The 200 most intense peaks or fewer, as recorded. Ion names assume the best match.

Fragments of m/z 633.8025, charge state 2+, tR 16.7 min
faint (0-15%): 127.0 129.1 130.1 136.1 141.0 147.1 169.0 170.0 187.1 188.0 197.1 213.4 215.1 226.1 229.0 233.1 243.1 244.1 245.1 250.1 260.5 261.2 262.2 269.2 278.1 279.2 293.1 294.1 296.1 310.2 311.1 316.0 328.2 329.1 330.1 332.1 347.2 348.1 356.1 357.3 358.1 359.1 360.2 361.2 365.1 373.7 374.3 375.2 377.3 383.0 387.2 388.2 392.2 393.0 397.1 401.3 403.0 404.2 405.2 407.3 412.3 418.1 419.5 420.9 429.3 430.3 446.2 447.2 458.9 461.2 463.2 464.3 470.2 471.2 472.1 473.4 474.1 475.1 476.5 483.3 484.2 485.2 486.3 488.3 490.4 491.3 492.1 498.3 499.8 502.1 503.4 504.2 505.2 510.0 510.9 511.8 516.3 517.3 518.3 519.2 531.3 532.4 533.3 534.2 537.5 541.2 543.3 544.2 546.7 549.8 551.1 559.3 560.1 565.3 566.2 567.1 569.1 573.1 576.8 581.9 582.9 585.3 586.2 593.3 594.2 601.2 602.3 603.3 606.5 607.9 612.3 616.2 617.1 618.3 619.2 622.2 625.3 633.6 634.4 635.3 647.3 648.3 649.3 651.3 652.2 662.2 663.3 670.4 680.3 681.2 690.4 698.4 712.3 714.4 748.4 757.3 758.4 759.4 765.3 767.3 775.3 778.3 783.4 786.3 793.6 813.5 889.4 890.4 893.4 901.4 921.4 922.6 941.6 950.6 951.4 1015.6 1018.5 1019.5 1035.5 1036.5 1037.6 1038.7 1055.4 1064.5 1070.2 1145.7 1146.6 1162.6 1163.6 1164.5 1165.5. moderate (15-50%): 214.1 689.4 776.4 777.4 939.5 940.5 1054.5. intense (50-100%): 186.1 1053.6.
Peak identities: 147.1 = y1, 261.2 = y2, 374.3 = y3, 503.4 = y4, 618.3 = y5, 689.4 = y6, 776.4 = y7, 939.5 = y8, 1053.6 = y9, 214.1 = b2, 328.2 = b3, 491.3 = b4, 129.1 = y1-H2O, 243.1 = y2-H2O, 244.1 = y2-NH3, 1035.5 = y9-H2O, 1036.5 = y9-NH3, 197.1 = b2-NH3, 310.2 = b3-H2O, 311.1 = b3-NH3, 186.1 = a2, 136.1 = imm Y, 375.2 = y3 13C, 492.1 = b4 13C, 504.2 = y4 13C, 619.2 = y5 13C, 690.4 = y6 13C, 777.4 = y7 13C, 1037.6 = y9-NH3 13C, 1054.5 = y9 13C
Sequence: NVNYSADEINK
Match probability: 0.99
Alternatives: none close
Error: +1.3 ppm
Matched intensity: 54%
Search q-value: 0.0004
Source protein: Beta-xylanase (Ccel_2320, B8I5C0)
Taxon: Ruminiclostridium cellulolyticum
Measured neutral mass: 1265.590 Da

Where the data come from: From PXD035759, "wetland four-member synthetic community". The sample: organism: Ruminiclostridium cellulolyticum + Desulfovibrio vulgaris + Methanospirillum hungatei + Methanosaeta concilii; strain: H10 + Hildenborough + JF-1 + GP6; material: cells (quad-culture cell pellet); medium: modified VM medium with 10 g/L cellulose. The peptides result from digestion with trypsin. Mass spectrometer LTQ Orbitrap Elite, fragmentation HCD. Fragment tolerance: 0.5 m/z.